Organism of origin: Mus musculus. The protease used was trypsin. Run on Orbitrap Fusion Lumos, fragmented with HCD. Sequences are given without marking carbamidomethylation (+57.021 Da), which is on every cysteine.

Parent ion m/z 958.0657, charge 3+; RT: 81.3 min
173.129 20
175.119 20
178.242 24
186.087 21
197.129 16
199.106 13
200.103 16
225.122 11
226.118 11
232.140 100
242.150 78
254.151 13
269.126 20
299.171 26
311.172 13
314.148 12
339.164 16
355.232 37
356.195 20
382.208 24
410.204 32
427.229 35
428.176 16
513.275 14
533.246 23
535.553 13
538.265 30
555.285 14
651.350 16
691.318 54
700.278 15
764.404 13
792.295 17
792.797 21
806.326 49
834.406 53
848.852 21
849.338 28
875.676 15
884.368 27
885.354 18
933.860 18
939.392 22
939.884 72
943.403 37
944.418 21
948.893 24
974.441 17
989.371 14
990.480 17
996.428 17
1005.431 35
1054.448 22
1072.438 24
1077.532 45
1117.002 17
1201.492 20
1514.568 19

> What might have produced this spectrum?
{"GAANLQLIQALS(+79.97)DS(+79.97)EEEHDSAWDGR": "high, 99%"}

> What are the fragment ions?
175.119 = y1 | 200.103 = b3 | 232.140 = y2 | 299.171 = internal ANL | 314.148 = b4 | 355.232 = internal LQL | 356.195 = internal NLQ | 410.204 = b5-NH3 | 427.229 = b5 | 533.246 = y4 | 538.265 = b6-NH3 | 555.285 = b6 | 651.350 = b7-NH3 | 691.318 = y6 | 700.278 = y12-H3PO4++ | 943.403 = y8 | 1072.438 = y9 | 1201.492 = y10 | 1514.568 = y13-H3PO4

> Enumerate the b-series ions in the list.
b3, b4, b5 and b6.